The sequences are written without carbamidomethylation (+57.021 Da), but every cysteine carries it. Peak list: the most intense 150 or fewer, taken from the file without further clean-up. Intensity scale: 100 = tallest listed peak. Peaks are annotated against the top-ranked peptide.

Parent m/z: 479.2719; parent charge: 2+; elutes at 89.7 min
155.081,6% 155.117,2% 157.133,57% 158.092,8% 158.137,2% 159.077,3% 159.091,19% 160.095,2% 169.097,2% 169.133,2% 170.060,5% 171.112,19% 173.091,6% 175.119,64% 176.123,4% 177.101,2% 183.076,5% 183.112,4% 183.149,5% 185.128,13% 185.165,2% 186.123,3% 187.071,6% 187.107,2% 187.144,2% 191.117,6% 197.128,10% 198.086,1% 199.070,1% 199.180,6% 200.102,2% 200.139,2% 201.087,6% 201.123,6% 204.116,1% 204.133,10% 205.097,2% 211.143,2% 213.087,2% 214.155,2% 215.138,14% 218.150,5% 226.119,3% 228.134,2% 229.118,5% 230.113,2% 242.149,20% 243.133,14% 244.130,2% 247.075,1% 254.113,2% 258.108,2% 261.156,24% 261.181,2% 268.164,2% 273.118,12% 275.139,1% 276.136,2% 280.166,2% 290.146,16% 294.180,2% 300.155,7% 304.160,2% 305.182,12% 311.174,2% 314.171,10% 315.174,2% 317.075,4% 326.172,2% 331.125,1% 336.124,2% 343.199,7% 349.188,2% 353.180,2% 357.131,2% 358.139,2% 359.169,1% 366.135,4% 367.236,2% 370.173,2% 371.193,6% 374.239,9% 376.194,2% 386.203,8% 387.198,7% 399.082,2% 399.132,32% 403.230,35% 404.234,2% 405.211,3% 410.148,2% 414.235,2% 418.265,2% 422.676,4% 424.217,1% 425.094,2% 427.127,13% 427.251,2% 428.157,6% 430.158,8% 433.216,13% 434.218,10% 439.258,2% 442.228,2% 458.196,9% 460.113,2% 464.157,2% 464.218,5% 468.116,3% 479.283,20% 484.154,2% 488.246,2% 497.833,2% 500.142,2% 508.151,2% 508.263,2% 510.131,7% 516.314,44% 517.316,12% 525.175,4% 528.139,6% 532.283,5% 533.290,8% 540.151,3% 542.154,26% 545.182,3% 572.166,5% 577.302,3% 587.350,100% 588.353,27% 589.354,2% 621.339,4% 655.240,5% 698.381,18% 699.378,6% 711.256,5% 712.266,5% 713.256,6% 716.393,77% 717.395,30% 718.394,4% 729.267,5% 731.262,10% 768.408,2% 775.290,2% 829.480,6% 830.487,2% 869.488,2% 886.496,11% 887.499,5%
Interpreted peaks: 175.119 y1 | 290.146 y2 | 403.230 y3 | 516.314 y4 | 587.350 y5 | 294.180 y5^2 | 716.393 y6 | 829.480 y7 | 886.496 y8 | 242.149 b3 | 371.193 b4 | 442.228 b5 | 158.092 y1-NH3 | 273.118 y2-NH3 | 386.203 y3-NH3 | 698.381 y6-H2O | 353.180 b4-H2O | 424.217 b5-H2O | 214.155 a3 | 343.199 a4 | 414.235 a5 | 157.133 internal AL-CO | 171.112 internal GL | 173.091 internal EA-CO | 183.076 internal EA-H2O | 185.128 internal AL | 201.087 internal EA | 201.123 internal ID-CO | 215.138 internal LE-CO | 229.118 internal ID | 243.133 internal LE | 300.155 internal GLE | 314.171 internal LEA | 427.251 internal LEAL | 158.137 internal AL-CO M+1 | 176.123 y1 M+1 | 315.174 internal LEA M+1 | 404.234 y3 M+1 | 517.316 y4 M+1 | 588.353 y5 M+1 | 589.354 y5 M+2 | 717.395 y6 M+1 | 718.394 y6 M+2 | 830.487 y7 M+1 | 887.499 y8 M+1
Assignment: AGLEALIDR, 99%
Modified residues: none
Elemental formula: C41H72N12O14
Monoisotopic mass: 956.5291 Da
Error: +0.2 ppm
Bond coverage: 8 of 8
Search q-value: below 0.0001
Residues the ladder does not order: none

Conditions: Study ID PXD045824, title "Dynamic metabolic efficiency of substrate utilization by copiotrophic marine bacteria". The study's record names Alteromonas macleodii and Ruegeria pomeroyi DSS-3. Proteins were digested with trypsin. Mass spectrometer: Orbitrap Fusion.